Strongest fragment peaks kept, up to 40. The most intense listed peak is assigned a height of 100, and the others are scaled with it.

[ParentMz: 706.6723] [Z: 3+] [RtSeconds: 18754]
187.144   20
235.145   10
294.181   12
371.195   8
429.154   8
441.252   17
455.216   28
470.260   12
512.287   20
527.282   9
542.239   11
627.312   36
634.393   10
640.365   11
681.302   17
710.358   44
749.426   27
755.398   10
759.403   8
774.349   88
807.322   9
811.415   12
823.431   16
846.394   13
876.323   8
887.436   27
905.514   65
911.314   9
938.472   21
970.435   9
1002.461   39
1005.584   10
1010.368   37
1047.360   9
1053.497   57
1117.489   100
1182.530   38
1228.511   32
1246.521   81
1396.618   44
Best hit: TLSSVGIDVEDDIM[+15.9949]DAFFK (99%)
Backbone bonds with an ion: 9 of 18
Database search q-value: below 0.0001
From protein: 60S acidic ribosomal protein P2, putative (BN1205_093870, B9PJK1)
Protein positions: 28-46
Taxon: Toxoplasma gondii
Stretches of unproven order: T1-V9, F18-K19
Peak identities: a2 (187.144), y2 (294.181), b4-H2O (371.195), y3 (441.252), b5-H2O (470.260), y4 (512.287), b6-H2O (527.282), y5 (627.312), b7-H2O (640.365), b8-H2O (755.398), y6 (774.349), y7-CH4SO (823.431), y7 (887.436), y8 (1002.461), y9-CH4SO (1053.497), y9 (1117.489), y10-CH4SO (1182.530), y10-H2O (1228.511), y10 (1246.521)

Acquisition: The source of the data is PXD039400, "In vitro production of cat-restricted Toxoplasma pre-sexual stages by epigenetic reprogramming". Species listed for the study: Homo sapiens and Toxoplasma gondii RH. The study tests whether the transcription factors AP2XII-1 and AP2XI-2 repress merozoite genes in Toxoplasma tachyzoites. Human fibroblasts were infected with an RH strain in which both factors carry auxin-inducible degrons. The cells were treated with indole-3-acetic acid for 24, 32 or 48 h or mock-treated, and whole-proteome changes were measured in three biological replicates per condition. Peptides were produced with trypsin as the protease. MS used: Q Exactive HF.